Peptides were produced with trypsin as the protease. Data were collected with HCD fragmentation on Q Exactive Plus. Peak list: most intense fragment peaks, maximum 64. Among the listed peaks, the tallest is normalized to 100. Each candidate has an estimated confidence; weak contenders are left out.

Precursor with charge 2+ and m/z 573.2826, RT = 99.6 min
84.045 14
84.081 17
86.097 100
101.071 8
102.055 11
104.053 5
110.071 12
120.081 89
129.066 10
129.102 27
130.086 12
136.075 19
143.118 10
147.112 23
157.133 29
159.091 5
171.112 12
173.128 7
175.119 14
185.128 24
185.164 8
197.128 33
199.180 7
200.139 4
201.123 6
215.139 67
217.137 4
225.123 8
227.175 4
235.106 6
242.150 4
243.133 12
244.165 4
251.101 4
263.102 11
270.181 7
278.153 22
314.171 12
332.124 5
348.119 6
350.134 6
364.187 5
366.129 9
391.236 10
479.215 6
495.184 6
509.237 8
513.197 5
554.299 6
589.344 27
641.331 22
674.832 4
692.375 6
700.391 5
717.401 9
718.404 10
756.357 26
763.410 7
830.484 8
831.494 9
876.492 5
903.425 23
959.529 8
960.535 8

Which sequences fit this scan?
EIFDSYIMK - 0.99

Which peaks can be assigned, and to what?
m/z 84.05: Imm-E-H2O
m/z 84.08: Imm-K-NH3
m/z 86.10: Imm-L/I
m/z 102.06: a1
m/z 104.05: Imm-M
m/z 120.08: Imm-F
m/z 129.10: y1-H2O
m/z 130.09: y1-NH3
m/z 136.08: Imm-Y
m/z 147.11: y1
m/z 215.14: a2
m/z 225.12: b2-H2O
m/z 235.11: int(FD-CO)
m/z 243.13: b2
m/z 251.10: int(SY)
m/z 263.10: int(FD)
m/z 278.15: y2
m/z 332.12: int(FDS-H2O)
m/z 348.12: int(DSY-H2O)
m/z 350.13: int(FDS)
m/z 364.19: int(SYI)
m/z 366.13: int(DSY)
m/z 391.24: y3
m/z 479.22: int(DSYI)
m/z 513.20: int(FDSY)
m/z 554.30: y4
m/z 641.33: y5
m/z 756.36: y6
m/z 903.43: y7
Further peaks fit a co-eluting peptide: ALEIQPGFIR/2 at m/z 572.33, with y1 175.12, b2 185.13, b3 314.17, y5 589.34, y6 717.40, y7 830.48, y8 959.53